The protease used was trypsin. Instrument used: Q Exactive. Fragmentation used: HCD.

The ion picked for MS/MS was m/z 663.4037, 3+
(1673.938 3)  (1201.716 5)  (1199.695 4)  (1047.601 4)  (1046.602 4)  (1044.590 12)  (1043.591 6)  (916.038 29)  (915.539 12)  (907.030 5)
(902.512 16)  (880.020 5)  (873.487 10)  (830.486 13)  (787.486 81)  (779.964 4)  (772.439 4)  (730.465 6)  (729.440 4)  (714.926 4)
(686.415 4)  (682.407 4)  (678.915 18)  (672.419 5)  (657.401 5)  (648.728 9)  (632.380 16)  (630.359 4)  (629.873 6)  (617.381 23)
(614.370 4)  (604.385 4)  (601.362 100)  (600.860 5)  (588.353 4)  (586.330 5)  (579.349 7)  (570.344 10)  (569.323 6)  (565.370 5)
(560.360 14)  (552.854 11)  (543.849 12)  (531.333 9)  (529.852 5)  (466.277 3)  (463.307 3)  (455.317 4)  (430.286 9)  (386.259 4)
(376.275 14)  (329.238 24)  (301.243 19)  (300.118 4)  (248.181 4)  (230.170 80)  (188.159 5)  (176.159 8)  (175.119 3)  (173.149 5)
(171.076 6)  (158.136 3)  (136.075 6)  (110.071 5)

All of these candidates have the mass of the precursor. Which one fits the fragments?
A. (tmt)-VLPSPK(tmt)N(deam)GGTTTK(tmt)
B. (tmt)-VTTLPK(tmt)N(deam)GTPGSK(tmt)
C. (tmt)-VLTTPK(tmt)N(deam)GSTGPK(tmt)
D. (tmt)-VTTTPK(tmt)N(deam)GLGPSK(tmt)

The peptide is (tmt)-VTTTPK(tmt)N(deam)GLGPSK(tmt) (D). Matched b and y ion counts: 3 for A, 10 for B, 3 for C and 21 for D.

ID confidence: confident
Fragment ions: 230.170: whole tag, 301.243: a1, 329.238: b1, 376.275: y1, 430.286: b2, 455.317: internal PK(tmt), 463.307: y2, 531.333: b3, 543.849: b6++, 560.360: y3, 570.344: internal PK(tmt)N(deam), 601.362: b7++, 604.385: a4, 614.370: b4-H2O, 617.381: y4, 629.873: b8++, 632.380: b4, 657.401: precursor-H2O+++, 678.915: y9++, 686.415: b9++, 714.926: b10++, 729.440: b5, 730.465: y5, 779.964: y11++, 787.486: y6, 830.486: y12++, 902.512: y7, 1201.716: b7